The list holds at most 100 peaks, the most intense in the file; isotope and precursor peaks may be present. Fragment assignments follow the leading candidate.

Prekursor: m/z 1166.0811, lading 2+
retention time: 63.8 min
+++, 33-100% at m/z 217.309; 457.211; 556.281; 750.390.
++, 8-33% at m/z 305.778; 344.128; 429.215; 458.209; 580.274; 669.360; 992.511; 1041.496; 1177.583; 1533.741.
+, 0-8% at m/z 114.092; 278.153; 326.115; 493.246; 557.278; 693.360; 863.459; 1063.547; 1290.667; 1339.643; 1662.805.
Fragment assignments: b4 457.211; b5 556.281; y8 750.390; y6 580.274; b3 344.128; a4 429.215; y12 1177.583; b9 1041.496; y15 1533.741; b6 669.360; y10 992.511; y16 1662.805; y9 863.459; y13 1290.667; b12 1339.643; y11 1063.547; y5 493.246; y7 693.360; b3-H2O 326.115; y2 278.153
Assignment: C(pyrocam)SLLVLENELNAELGLSGASMK 0.70
Measured neutral mass: 2330.148 Da

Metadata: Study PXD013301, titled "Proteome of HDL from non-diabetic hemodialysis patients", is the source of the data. Species sampled: Homo sapiens. Sample conditions: material: HDL from plasma; clinical group: hemodialysis, non-diabetic. The protease used was trypsin. Acquired on Q Exactive.